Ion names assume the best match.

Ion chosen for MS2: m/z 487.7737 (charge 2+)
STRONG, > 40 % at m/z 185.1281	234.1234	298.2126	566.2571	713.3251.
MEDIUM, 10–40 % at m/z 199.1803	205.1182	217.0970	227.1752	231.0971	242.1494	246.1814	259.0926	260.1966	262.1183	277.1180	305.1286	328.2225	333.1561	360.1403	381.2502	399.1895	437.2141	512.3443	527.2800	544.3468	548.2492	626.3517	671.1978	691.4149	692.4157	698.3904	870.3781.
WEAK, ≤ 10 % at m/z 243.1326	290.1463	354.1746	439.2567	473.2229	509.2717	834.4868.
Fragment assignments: 298.2126 (b3), 185.1281 (b2), 512.3443 (b5), 205.1182 (y2)
Plausible peptides:
#1 AILLTEEVS (confidence 0.90)
Formula: C43H75N9O16; Precursor error: -0.3 ppm; Bonds covered: 4 of 8; Observed mass: 973.533 Da
Further peaks fit a co-eluting peptide: KPVDSVAAFNAIVK/3 at m/z 486.95, with 246.1814 (y2), 527.2800 (b5), 544.3468 (y5), 626.3517 (b6), 691.4149 (y6)

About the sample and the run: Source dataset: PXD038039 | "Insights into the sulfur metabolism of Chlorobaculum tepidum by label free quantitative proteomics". Taxonomy: Chlorobaculum tepidum TLS. Sample details: material: whole cell lysate; time: 40 hours post incubation. Digestion: trypsin. The fragments were produced by HCD.